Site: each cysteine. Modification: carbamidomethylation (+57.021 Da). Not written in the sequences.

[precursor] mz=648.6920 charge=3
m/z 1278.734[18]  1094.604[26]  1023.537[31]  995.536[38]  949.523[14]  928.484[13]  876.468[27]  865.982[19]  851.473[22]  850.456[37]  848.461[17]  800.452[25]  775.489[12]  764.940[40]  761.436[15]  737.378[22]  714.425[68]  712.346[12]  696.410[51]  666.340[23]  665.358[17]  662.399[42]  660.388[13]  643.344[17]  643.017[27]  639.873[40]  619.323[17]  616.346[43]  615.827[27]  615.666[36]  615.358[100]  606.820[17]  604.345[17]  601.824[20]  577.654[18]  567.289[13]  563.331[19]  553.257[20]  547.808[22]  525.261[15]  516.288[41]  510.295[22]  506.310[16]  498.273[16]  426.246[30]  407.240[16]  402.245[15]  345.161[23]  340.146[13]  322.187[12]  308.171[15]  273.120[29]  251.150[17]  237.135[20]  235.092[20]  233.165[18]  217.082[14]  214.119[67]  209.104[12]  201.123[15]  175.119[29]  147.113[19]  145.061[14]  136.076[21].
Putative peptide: VNMAHLAIVGSHVVNGVAR - 0.99
PTMs: none
Mass error: +0.9 ppm
Bonds covered: 15 of 18
Protein: Alpha-1,4 glucan phosphorylase (PSYICH_LOCUS817, A0A9P0CIF6)
Residues: 440-458
Protein's organism: Psylliodes chrysocephalus
Assigned peaks:
m/z 1278.734[18] [y13]  1094.604[26] [y11]  1023.537[31] [none]  995.536[38] [y10]  949.523[14] [b9]  928.484[13] [none]  876.468[27] [b18-H2O++]  865.982[19] [y17++]  851.473[22] [y8]  850.456[37] [b8]  848.461[17] [none]  800.452[25] [y16++]  775.489[12] [none]  764.940[40] [y15++]  761.436[15] [none]  737.378[22] [b7]  714.425[68] [y7]  712.346[12] [none]  696.410[51] [y14++]  666.340[23] [b6]  665.358[17] [b13++]  662.399[42] [none]  660.388[13] [none]  643.344[17] [none]  643.017[27] [prec-NH3+++]  639.873[40] [y13++]  619.323[17] [none]  616.346[43] [none]  615.827[27] [b12++]  615.666[36] [y18+++]  615.358[100] [y6]  606.820[17] [b12-H2O++]  604.345[17] [y12++]  601.824[20] [none]  577.654[18] [y17+++]  567.289[13] [none]  563.331[19] [none]  553.257[20] [b5]  547.808[22] [y11++]  525.261[15] [a5]  516.288[41] [y5]  510.295[22] [none]  506.310[16] [none]  498.273[16] [y10++]  426.246[30] [y8++]  407.240[16] [none]  402.245[15] [y4]  345.161[23] [b3]  340.146[13] [int(MAH)]  322.187[12] [int(AHL)]  308.171[15] [none]  273.120[29] [none]  251.150[17] [int(HL)]  237.135[20] [int(HV)]  235.092[20] [none]  233.165[18] [none]  217.082[14] [none]  214.119[67] [b2]  209.104[12] [int(AH)]  201.123[15] [none]  175.119[29] [y1]  147.113[19] [none]  145.061[14] [none]  136.076[21] [none].
Probable second peptide in the scan: SGQFDTASILEK/2 at m/z 648.33, with 145.061 [b2]; 147.113 [y1]; 273.120 [b3]; 660.388 [y6]; 761.436 [y7]; 1023.537 [y9]

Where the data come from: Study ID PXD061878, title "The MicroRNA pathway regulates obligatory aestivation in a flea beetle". Material from Psylliodes chrysocephalus was analysed. Cleavage enzyme: trypsin. Fragmentation was carried out by HCD, with Q Exactive as the instrument.